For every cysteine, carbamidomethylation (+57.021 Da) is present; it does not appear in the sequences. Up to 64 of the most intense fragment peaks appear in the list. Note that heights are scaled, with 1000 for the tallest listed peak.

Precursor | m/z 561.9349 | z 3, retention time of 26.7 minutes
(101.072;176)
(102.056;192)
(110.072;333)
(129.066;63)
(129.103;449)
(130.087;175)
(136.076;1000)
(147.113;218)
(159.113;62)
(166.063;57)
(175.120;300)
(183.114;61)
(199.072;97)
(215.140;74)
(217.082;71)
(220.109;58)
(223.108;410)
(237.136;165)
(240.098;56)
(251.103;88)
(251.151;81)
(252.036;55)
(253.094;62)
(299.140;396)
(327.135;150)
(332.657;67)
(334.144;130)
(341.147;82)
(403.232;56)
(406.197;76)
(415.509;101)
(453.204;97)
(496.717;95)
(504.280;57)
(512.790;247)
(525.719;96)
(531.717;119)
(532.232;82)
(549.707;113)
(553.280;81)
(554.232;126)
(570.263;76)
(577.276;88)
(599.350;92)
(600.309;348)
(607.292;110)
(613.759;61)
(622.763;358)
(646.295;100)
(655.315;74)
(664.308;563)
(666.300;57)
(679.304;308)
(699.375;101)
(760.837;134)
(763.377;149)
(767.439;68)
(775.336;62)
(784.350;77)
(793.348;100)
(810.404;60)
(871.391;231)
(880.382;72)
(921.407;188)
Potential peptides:
1. VHPDQSEQVGGM[Oxidation]VER	99%
PTMs: oxidation on M12
Monoisotopic mass: 1682.7682 Da
Precursor mass error: +8.7 ppm
Precursor neutral mass: 1682.783 Da
Matched peaks:
(101.072;176) imm(Q)
(102.056;192) imm(E)
(110.072;333) imm(H)
(129.066;63) n/a
(129.103;449) n/a
(130.087;175) n/a
(136.076;1000) n/a
(147.113;218) n/a
(159.113;62) n/a
(166.063;57) n/a
(175.120;300) y1
(183.114;61) n/a
(199.072;97) n/a
(215.140;74) n/a
(217.082;71) n/a
(220.109;58) n/a
(223.108;410) n/a
(237.136;165) b2
(240.098;56) n/a
(251.103;88) n/a
(251.151;81) n/a
(252.036;55) n/a
(253.094;62) n/a
(299.140;396) n/a
(327.135;150) n/a
(332.657;67) b6++
(334.144;130) n/a
(341.147;82) int(PDQ)
(403.232;56) y3
(406.197;76) n/a
(415.509;101) n/a
(453.204;97) n/a
(496.717;95) n/a
(504.280;57) n/a
(512.790;247) n/a
(525.719;96) n/a
(531.717;119) n/a
(532.232;82) n/a
(549.707;113) n/a
(553.280;81) n/a
(554.232;126) n/a
(570.263;76) n/a
(577.276;88) b5
(599.350;92) n/a
(600.309;348) y6-CH4SO
(607.292;110) y5
(613.759;61) n/a
(622.763;358) n/a
(646.295;100) b6-H2O
(655.315;74) n/a
(664.308;563) b6
(666.300;57) n/a
(679.304;308) n/a
(699.375;101) n/a
(760.837;134) n/a
(763.377;149) y7
(767.439;68) n/a
(775.336;62) b7-H2O
(784.350;77) y14-NH3++
(793.348;100) b7
(810.404;60) n/a
(871.391;231) n/a
(880.382;72) n/a
(921.407;188) b8

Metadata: Peptides were generated by digestion with trypsin. MS instrument: Q Exactive | fragmentation: HCD.